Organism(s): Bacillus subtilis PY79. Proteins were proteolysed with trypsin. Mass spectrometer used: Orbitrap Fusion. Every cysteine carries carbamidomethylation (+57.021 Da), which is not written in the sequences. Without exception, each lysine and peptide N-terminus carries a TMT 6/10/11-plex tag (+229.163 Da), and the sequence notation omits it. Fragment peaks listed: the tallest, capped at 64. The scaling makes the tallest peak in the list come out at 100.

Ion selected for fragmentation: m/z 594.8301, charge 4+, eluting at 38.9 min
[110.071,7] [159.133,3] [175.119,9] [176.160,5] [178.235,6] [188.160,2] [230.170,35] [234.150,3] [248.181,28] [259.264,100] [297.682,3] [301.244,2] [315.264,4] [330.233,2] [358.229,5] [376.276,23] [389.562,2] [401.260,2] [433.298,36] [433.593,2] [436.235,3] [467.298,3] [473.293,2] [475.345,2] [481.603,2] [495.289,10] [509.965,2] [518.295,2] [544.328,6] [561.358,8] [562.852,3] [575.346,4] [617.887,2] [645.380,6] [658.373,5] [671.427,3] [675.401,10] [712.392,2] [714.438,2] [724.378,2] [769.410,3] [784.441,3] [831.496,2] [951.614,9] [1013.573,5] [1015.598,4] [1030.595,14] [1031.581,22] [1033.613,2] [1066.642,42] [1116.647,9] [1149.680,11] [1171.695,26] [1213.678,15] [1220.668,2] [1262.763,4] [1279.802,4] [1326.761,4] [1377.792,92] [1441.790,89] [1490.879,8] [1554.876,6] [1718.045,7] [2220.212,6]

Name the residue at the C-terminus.
Lysine, i.e. K.

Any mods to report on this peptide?
Yes, the peptide is modified: oxidation on M6 and oxidation on M10.

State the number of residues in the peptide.
14 residues long.

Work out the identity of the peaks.
- 110.071: H immonium
- 230.170: intact tag
- 297.682: b3 2+
- 330.233: a1
- 358.229: b1
- 376.276: y1
- 433.298: y2
- 467.298: a2
- 495.289: b2
- 544.328: y3-NH3
- 561.358: y3
- 658.373: y4-NH3
- 675.401: y4
- 712.392: b8-H2O 2+
- 951.614: b4
- 1066.642: b5
- 1149.680: b6-CH4SO
- 1213.678: b6
- 1262.763: b7-CH4SO
- 1326.761: b7
- 1377.792: b8-CH4SO
- 1441.790: b8
- 1490.879: b9-CH4SO
- 1554.876: b9

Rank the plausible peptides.
QHVKDM[Oxidation]LDIM[Oxidation]NQGK
Estimated confidence: confident